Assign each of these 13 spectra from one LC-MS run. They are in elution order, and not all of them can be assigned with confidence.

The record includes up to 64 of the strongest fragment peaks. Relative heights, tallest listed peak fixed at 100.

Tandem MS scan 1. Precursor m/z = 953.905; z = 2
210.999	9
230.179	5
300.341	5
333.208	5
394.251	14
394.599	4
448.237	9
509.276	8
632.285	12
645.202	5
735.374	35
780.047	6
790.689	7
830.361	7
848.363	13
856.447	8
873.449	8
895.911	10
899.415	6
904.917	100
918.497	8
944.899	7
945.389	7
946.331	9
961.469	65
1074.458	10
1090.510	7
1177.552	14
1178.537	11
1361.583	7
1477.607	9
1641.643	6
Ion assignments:
394.251 y3 +NVR[+6.0201]
509.276 y4 +D
735.374 y6 +PE
961.469 y8 +PE
1090.510 y9 +E
1177.552 y10 +S
333.208 b3 +K[+4.0251]AE
448.237 b4 +D
946.331 b8
1361.583 y12-H3PO4
632.285 b6-H3PO4
848.363 b8-H3PO4
1074.458 b10-H3PO4
904.917 precursor-H3PO4++
944.899 precursor-H2O++
945.389 precursor-NH3++
Matches:
#1 K[+4.0251]AEDS[+79.9663]DSEPEPEDNVR[+6.0201] [98%]

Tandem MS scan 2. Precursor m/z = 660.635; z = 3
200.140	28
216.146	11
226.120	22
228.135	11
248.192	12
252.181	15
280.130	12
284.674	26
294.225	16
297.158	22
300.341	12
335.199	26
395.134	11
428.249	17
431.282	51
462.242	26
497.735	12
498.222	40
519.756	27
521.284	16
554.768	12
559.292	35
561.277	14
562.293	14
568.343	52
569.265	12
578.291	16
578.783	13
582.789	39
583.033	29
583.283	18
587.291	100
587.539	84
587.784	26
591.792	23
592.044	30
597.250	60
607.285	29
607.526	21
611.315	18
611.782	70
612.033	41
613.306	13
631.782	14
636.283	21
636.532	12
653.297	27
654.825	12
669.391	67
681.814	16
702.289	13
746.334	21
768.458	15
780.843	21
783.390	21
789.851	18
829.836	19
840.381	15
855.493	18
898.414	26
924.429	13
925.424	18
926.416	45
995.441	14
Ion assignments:
783.390 y7
898.414 y8 +D
840.381 b7
597.250 b5-H2O
578.783 b11-H3PO4++
636.283 b12-H3PO4++
Matches:
#1 SR[+6.0201]S[+79.9663]PTPQNQDGDTMVEK[+4.0251] [40%]
#2 S[+79.9663]R[+6.0201]SPTPQNQDGDTMVEK[+4.0251] [15%]
#3 SR[+6.0201]SPT[+79.9663]PQNQDGDTMVEK[+4.0251] [10%]
#4 something unlisted [35%]
Positional isomers that this scan does not fully resolve.

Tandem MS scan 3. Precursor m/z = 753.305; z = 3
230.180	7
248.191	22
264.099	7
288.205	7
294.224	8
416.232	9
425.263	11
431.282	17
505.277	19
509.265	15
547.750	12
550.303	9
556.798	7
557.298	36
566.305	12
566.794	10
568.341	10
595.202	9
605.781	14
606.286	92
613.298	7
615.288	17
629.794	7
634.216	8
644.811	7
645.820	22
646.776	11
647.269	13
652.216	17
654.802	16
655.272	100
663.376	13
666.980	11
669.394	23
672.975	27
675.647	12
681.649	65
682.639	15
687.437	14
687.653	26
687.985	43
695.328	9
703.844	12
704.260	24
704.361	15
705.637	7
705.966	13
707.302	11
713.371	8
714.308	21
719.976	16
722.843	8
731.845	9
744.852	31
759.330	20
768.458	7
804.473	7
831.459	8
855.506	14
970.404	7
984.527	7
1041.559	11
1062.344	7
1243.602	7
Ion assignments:
288.205 y2 +IR
425.263 y3 +H
663.376 y5 +TH
759.330 b6
831.459 y7-H3PO4
416.232 y7-H3PO4++
509.265 y9-H3PO4++
Matches:
#1 REEQTDTS[+79.9663]DGES[+79.9663]VTHHIR selected as M+1 [45%]
#2 REEQTDT[+79.9663]SDGES[+79.9663]VTHHIR selected as M+1 [35%]
#3 something unlisted [20%]
Positional isomers that this scan does not fully resolve.

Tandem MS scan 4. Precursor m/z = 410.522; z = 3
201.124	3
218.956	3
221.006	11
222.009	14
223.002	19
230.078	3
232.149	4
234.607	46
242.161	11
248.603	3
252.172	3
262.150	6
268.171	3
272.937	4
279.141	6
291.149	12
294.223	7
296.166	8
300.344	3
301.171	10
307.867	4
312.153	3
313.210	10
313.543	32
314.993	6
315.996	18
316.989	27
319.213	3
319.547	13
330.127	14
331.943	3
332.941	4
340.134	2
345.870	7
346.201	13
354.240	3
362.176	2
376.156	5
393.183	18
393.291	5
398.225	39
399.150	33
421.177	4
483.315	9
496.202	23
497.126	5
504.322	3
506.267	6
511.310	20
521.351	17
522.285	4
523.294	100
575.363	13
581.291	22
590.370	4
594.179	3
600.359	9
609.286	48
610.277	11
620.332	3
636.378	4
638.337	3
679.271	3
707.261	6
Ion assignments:
296.166 y2 +DR[+6.0201]
523.294 y4 +LN
262.150 y4++
636.378 y5 +L
330.127 b2 +S[+79.9663]R[+6.0201]
497.126 b3 +S[+79.9663]
594.179 b4 +P
707.261 b5 +L
279.141 y2-NH3
393.183 y3-NH3
506.267 y4-NH3
232.149 b2-H3PO4
399.150 b3-H3PO4
496.202 b4-H3PO4
248.603 b4-H3PO4++
609.286 b5-H3PO4
679.271 a5
Matches:
#1 S[+79.9663]R[+6.0201]S[+79.9663]PLLNDR[+6.0201] [99%]

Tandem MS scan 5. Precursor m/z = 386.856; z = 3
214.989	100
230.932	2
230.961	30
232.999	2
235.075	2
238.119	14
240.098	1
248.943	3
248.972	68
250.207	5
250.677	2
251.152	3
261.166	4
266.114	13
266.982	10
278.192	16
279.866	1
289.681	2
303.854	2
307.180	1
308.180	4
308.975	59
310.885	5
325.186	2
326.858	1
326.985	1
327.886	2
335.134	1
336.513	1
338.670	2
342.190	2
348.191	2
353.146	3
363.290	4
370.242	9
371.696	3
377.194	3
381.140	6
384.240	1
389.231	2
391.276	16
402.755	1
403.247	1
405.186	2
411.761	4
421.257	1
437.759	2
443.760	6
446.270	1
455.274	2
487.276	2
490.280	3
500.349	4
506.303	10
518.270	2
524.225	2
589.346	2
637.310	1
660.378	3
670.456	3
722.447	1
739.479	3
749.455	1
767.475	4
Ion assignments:
250.207 y2 +VK[+4.0251]
363.290 y3 +L
500.349 y4 +H
250.677 y4++
670.456 y6 +GL
739.479 y7-H3PO4
370.242 y7-H3PO4++
443.760 y8-H3PO4++
487.276 y9-H3PO4++
Matches:
#1 SSM[+15.9949]S[+79.9663]GLHLVK[+4.0251] [90%]

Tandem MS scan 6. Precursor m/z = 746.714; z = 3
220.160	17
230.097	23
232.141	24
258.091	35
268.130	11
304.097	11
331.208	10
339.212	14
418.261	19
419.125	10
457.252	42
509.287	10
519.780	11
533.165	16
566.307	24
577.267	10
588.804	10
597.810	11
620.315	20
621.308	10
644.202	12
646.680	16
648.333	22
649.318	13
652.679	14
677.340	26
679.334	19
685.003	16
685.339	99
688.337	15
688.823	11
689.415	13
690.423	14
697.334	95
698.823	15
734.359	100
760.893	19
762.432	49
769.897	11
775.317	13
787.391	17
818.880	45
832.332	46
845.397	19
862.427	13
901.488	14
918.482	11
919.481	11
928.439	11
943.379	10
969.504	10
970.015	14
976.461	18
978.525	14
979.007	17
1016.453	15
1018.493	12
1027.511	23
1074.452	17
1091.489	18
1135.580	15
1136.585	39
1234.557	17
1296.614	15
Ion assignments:
509.287 y5
566.307 y6 +G
762.432 y8 +PV
1016.453 y10 +SS[+79.9663]
577.267 y11++ +H
818.880 y16++
928.439 y18++ +SK[+4.0251]
1027.511 y20++ +PT
685.339 y20+++
787.391 b15++
220.160 y2-H2O
918.482 y10-H3PO4
769.897 y16-H3PO4++
978.525 y20-H3PO4++
1018.493 y20-H2O++
919.481 y10-H3PO4 iso1
Matches:
#1 ALPTSK[+4.0251]PEGSLHSS[+79.9663]PVGPSSSK[+4.0251] [65%]
#2 ALPTSK[+4.0251]PEGSLHS[+79.9663]SPVGPSSSK[+4.0251] [25%]
Positional isomers that this scan does not fully resolve.

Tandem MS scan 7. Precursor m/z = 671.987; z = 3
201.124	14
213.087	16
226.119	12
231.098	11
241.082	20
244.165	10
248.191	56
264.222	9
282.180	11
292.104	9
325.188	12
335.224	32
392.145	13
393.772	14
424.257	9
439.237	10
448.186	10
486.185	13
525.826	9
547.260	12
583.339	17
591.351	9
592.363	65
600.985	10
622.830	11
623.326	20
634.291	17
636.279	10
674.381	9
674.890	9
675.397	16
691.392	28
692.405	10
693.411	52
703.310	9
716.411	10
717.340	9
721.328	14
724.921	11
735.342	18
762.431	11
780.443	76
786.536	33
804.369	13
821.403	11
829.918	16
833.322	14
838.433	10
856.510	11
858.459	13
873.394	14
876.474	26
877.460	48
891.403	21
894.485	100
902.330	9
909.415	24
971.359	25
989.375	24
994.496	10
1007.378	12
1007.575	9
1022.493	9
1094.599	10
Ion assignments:
248.191 y2 +PK[+4.0251]
335.224 y3 +S
592.363 y6 +GSL
693.411 y7 +T
780.443 y8 +S
894.485 y9 +N
1007.575 y10 +L
1094.599 y11 +S
833.322 b8
1007.378 b10 +SS
675.397 y7-H2O
762.431 y8-H2O
876.474 y9-H2O
877.460 y9-NH3
439.237 y9-NH3++
636.279 b7-H3PO4
735.342 b8-H3PO4
909.415 b10-H3PO4
989.375 b10-H2O
1022.493 b11-H3PO4
201.124 SL internal
Matches:
#1 ST[+79.9663]PSHGSVSSLNSTGSLSPK[+4.0251] [35%]
#2 STPSHGS[+79.9663]VSSLNSTGSLSPK[+4.0251] [30%]
#3 STPS[+79.9663]HGSVSSLNSTGSLSPK[+4.0251] [20%]
#4 S[+79.9663]TPSHGSVSSLNSTGSLSPK[+4.0251] [15%]
Positional isomers that this scan does not fully resolve.

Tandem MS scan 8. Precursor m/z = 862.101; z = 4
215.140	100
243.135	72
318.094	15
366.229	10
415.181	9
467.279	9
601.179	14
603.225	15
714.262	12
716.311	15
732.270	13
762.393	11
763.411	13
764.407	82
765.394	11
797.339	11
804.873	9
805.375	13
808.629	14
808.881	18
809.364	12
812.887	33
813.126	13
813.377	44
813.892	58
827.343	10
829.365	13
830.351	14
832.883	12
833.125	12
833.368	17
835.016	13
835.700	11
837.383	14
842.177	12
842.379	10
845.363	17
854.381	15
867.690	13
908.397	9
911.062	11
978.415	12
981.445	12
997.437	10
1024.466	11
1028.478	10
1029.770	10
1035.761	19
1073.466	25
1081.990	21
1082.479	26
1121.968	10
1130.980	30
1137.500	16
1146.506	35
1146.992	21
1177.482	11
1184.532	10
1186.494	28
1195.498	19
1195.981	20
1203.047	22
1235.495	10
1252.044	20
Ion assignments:
366.229 y3 +SQK[+4.0251]
467.279 y4 +T
842.379 y7 +T[+79.9663]GH
1028.478 y9 +SV
808.881 y14++
981.445 y17++ +SEE
867.690 y22+++
243.135 b2 +LE
415.181 b4 +GD
732.270 b7 +SDD
845.363 b8 +L
1073.466 y19-H3PO4++
1130.980 y20-H3PO4++
1195.498 y21-H3PO4++
1235.495 y21-H2O++
1252.044 y22-H3PO4++
714.262 b7-H2O
827.343 b8-H2O
215.140 a2
318.094 DSD internal
Matches:
#1 LEGDSDDLLEDS[+79.9663]DSEEHSR[+6.0201]SDSVT[+79.9663]GHTSQK[+4.0251] [55%]
#2 LEGDSDDLLEDSDS[+79.9663]EEHSR[+6.0201]SDSVT[+79.9663]GHTSQK[+4.0251] [15%]
#3 LEGDSDDLLEDS[+79.9663]DSEEHSR[+6.0201]SDS[+79.9663]VTGHTSQK[+4.0251] [5%]
#4 something unlisted [25%]
Positional isomers that this scan does not fully resolve.

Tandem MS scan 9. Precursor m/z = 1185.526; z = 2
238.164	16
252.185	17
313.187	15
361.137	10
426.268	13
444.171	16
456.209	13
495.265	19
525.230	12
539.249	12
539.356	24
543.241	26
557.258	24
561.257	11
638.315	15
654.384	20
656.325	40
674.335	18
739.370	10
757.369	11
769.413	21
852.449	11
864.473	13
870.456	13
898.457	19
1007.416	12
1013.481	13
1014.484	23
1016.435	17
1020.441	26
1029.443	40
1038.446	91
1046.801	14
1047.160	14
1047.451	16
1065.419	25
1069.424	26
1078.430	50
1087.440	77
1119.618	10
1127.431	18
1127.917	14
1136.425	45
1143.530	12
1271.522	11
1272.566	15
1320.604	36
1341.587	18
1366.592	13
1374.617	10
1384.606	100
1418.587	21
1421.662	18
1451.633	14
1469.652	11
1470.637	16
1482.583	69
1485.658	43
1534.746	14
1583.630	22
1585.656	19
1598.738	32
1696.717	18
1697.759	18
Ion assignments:
252.185 y2 +TK[+4.0251]
1482.583 y12
1583.630 y13 +T
1696.717 y14 +L
674.335 b7
1384.606 y12-H3PO4
1418.587 y12-CH4SO
1485.658 y13-H3PO4
1598.738 y14-H3PO4
456.209 b5-H2O
557.258 b6-H2O
656.325 b7-H2O
769.413 b8-H2O
870.456 b9-H2O
361.137 SSDA internal
Matches:
#1 LSSDATVLTPNTESS[+79.9663]C[+57.0215]DLM[+15.9949]TK[+4.0251] [30%]
#2 LSSDATVLTPNTES[+79.9663]SC[+57.0215]DLM[+15.9949]TK[+4.0251] [30%]
#3 something unlisted [40%]
Positional isomers that this scan does not fully resolve.

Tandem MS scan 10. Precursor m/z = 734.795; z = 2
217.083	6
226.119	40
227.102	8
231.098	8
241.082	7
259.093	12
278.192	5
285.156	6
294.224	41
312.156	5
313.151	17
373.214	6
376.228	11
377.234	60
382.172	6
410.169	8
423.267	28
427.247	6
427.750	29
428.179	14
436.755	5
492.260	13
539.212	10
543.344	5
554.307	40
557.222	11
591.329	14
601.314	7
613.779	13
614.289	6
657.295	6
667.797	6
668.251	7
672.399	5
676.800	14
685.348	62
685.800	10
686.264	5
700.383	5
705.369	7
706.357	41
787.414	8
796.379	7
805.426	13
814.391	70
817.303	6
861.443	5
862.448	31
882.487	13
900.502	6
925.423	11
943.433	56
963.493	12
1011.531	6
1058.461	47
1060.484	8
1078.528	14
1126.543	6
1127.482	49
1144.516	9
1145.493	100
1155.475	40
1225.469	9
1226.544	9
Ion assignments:
294.224 y2 +LR[+6.0201]
423.267 y3 +E
554.307 y4 +M
685.348 y5 +M
814.391 y6 +E
943.433 y7 +E
1058.461 y8 +D
1225.469 y9 +S[+79.9663]
796.379 y6-H2O
925.423 y7-H2O
1127.482 y9-H3PO4
1226.544 y10-H3PO4
613.779 y10-H3PO4++
657.295 y11-H3PO4++
226.119 b3-H2O
313.151 b4-H3PO4
428.179 b5-H3PO4
557.222 b6-H3PO4
686.264 b7-H3PO4
817.303 b8-H3PO4
685.800 precursor-H3PO4++
231.098 EE-CO internal
241.082 EE-H2O internal
259.093 EE internal
Matches:
#1 GSVS[+79.9663]DEEMMELR[+6.0201] [80%]
#2 GS[+79.9663]VSDEEMMELR[+6.0201] [20%]
Positional isomers that this scan does not fully resolve.

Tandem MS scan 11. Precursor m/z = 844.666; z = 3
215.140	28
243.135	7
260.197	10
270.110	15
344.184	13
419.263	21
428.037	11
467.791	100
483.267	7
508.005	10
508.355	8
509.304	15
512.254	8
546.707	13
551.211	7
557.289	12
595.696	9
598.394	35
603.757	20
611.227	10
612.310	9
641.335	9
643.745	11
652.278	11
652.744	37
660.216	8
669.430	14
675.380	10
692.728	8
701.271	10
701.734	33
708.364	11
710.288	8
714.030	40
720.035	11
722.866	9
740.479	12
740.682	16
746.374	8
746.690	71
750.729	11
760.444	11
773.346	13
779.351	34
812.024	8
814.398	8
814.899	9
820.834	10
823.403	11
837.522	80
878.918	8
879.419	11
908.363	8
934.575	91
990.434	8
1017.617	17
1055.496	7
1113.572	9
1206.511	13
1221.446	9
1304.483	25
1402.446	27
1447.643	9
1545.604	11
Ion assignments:
260.197 y2 +IK
598.394 y5 +PQL
669.430 y6 +A
837.522 y8 +PA
419.263 y8++
934.575 y9 +P
467.791 y9++
710.288 b5
1017.617 y10-H3PO4
509.304 y10-H3PO4++
483.267 b4-H3PO4
612.310 b5-H3PO4
595.696 b9-H3PO4++
660.216 b10-H3PO4++
Matches:
#1 KRES[+79.9663]ES[+79.9663]ES[+79.9663]DET[+79.9663]PPAAPQLIK [80%]
#2 something unlisted [20%]

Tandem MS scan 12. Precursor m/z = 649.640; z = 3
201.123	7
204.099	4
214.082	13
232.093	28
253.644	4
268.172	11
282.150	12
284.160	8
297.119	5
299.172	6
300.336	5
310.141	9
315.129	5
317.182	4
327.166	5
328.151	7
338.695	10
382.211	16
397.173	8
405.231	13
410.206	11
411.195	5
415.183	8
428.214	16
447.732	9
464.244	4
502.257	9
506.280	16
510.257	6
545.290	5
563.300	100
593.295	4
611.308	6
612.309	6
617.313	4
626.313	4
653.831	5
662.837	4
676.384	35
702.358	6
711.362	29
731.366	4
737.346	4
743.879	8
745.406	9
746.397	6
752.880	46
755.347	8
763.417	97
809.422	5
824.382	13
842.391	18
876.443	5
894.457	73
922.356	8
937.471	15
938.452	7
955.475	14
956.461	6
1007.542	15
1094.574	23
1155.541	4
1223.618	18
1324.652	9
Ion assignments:
268.172 y2 +SR[+6.0201]
405.231 y3 +H
506.280 y4 +T
253.644 y4++
563.300 y5 +G
282.150 y5++
676.384 y6 +L
338.695 y6++
763.417 y7 +S
382.211 y7++
894.457 y8 +M
447.732 y8++
1007.542 y9 +I
1094.574 y10 +S
1223.618 y11 +E
612.309 y11++
662.837 y12++ +T
711.362 y13++ +P
232.093 b3 +SGS
545.290 y5-H2O
745.406 y7-H2O
746.397 y7-NH3
876.443 y8-H2O
653.831 y12-H2O++
702.358 y13-H2O++
752.880 y14-H3PO4++
809.422 y15-H3PO4++
214.082 b3-H2O
327.166 b4-H2O
428.214 b5-H3PO4
626.313 b7-H3PO4
842.391 b9-H3PO4
922.356 b9-H2O
955.475 b10-H3PO4
204.099 a3
201.123 SL internal
310.141 PTE-H2O internal
328.151 PTE internal
415.183 PTES internal
Matches:
#1 SGSLT[+79.9663]PTESIMSLGTHSR[+6.0201] [98%]

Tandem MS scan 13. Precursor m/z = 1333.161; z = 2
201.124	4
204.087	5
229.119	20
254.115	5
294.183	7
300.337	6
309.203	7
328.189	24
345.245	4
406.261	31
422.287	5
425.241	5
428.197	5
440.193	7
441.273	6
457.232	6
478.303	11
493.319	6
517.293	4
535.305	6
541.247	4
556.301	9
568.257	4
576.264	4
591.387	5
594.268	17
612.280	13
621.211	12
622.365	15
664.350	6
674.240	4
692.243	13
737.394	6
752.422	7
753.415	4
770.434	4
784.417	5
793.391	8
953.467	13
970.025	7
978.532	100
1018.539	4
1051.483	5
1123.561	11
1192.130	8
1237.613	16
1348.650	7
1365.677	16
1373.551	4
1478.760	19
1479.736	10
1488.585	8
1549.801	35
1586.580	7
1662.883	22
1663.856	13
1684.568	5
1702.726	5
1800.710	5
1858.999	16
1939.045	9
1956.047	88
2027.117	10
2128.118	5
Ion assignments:
309.203 y2 +QR[+6.0201]
422.287 y3 +L
493.319 y4 +A
622.365 y5 +E
737.394 y6 +D
953.467 y8 +SE
1123.561 y10 +GL
1237.613 y11 +N
1365.677 y12 +Q
1478.760 y13 +L
1549.801 y14 +A
1662.883 y15 +I
1858.999 y17 +PV
1956.047 y18 +P
978.532 y18++
2027.117 y19 +A
2128.118 y20 +T
1348.650 y12-NH3
1939.045 y18-NH3
970.025 y18-NH3++
1192.130 y22-H3PO4++
254.115 b3-H3PO4
440.193 b4-H3PO4
541.247 b5-H3PO4
621.211 b5-H2O
612.280 b6-H3PO4
692.243 b6-H2O
1018.539 b10-H3PO4
201.124 LS internal
294.183 PPV internal
478.303 PPVIA internal
591.387 PPVIAL internal
Matches:
#1 SPS[+79.9663]WTAPPVIALQNGLSEDEALQR[+6.0201] [55%]
#2 S[+79.9663]PSWTAPPVIALQNGLSEDEALQR[+6.0201] [40%]
Positional isomers that this scan does not fully resolve.

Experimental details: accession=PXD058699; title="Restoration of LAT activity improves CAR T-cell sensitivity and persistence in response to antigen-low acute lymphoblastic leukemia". The sample originates from Homo sapiens. Experimental condition: strain: Jurkat (CD22BBz CAR clone) co-incubated with NALM6; material: cells; time: 15 min co-incubation; extract: phosphopeptides (TiO2 and Fe-NTA enrichment); fraction: high pH fraction 6. Proteins were proteolysed with trypsin. Mass spectrometer Q Exactive HF-X, fragmentation HCD.